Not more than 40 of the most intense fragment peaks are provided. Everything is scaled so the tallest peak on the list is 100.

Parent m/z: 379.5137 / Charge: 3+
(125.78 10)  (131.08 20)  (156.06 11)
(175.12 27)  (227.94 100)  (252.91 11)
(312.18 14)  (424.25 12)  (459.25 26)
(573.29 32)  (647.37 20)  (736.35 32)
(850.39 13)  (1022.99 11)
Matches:
  ASGANYNFHR - high
Theoretical neutral mass: 1135.5159 Da
Precursor mass error: +3.0 ppm
Explained intensity: 48%
Cleavages seen: 6 of 9
Measured neutral mass: 1135.519 Da
Order not shown by the fragments: A1-A4
Peak annotations: 131.08 a2 | 175.12 y1 | 312.18 y2 | 459.25 y3 | 573.29 y4 | 736.35 y5 | 850.39 y6

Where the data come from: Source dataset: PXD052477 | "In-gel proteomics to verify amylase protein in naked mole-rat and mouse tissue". Organisms in this study: Mus musculus and Heterocephalus glaber. Experimental condition: extract: in-gel tryptic digest. Protease used: trypsin. The fragmentation method was HCD, and the measurements were made on Orbitrap Exploris 480.